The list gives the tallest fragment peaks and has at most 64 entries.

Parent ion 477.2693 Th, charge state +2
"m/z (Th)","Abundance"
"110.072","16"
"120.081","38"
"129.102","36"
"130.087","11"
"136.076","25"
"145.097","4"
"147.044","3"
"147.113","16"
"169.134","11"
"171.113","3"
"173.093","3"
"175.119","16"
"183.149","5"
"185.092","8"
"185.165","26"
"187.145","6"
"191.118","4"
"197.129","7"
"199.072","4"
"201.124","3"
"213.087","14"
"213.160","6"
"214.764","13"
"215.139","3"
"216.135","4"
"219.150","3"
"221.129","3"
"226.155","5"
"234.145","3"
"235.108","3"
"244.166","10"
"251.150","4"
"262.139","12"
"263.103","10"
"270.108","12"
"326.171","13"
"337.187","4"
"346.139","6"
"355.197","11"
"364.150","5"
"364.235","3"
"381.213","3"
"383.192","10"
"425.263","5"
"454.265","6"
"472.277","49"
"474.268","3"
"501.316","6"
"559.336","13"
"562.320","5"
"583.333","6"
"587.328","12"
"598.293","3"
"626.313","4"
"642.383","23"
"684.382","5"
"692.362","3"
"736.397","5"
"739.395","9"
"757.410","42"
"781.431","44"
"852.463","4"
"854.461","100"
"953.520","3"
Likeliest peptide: LTISGTFSK 0.90 or VPDGLPLDK 0.05
Modified residues: none
Molecular formula: C43H72N10O14
Bond coverage: 6 of 8
From protein: Uncharacterized protein (LOC100832579, I1H330)
Residues: 68-76
Protein's organism: Brachypodium distachyon
Observed mass: 952.524 Da
Fragment matches for the leading candidate:
120.081  F immonium
129.102  y1-H2O
130.087  y1-NH3
147.113  y1
187.145  a2
197.129  b2-H2O
215.139  b2
216.135  y2-H2O
234.145  y2
381.213  y3
454.265  b5-H2O
472.277  b5
626.313  y6
739.395  y7

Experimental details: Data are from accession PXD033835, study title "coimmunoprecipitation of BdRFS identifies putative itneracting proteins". The sample was obtained from Brachypodium distachyon. Experimental condition: material: leaf; health: healthy; extract: co-immunoprecipitation eluate, in-gel trypsin digest. Proteins were proteolysed with trypsin. Acquisition was done on Q Exactive HF. Fragments with a clear isotope pattern were recalculated as singly charged ions.